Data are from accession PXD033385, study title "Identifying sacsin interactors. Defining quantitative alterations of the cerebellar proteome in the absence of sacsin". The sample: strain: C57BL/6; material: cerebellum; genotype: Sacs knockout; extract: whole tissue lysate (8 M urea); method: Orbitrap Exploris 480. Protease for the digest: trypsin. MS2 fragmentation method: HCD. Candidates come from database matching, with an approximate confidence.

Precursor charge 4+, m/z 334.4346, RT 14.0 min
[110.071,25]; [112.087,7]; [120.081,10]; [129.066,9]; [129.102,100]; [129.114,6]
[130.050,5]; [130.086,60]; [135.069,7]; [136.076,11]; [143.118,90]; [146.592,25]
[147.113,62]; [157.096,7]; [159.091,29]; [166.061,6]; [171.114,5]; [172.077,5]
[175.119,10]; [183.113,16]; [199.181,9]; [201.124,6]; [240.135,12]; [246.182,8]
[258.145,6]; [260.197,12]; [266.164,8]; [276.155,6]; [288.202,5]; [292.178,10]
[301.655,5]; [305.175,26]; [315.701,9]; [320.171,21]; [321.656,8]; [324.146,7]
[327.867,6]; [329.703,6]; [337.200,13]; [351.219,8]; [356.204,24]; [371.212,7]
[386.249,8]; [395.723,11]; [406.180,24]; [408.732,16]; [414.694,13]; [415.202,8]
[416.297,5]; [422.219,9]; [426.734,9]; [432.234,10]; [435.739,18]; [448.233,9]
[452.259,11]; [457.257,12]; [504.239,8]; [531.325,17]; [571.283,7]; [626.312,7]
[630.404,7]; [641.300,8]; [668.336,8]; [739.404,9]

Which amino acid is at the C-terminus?
K, lysine.

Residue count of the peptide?
Its length is 10 residues.

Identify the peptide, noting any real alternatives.
1. RYQQEVDRIK (prob. 99%)

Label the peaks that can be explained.
* 129.102 = y1-H2O
* 147.113 = y1
* 130.086 = y1-NH3
* 320.171 = b2
* 435.739 = y7-NH3 2+
* 531.325 = y4
* 260.197 = y2
* 136.076 = Y immonium
* 292.178 = a2
* 448.233 = b3
* 315.701 = y5 2+
* 266.164 = y4 2+
* 630.404 = y5
* 112.087 = R-NH3 immonium
* 371.212 = y6-H2O 2+
* 129.114 = a1
* 416.297 = y3

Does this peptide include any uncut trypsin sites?
Yes; the enzyme missed 2, after R1 and R8.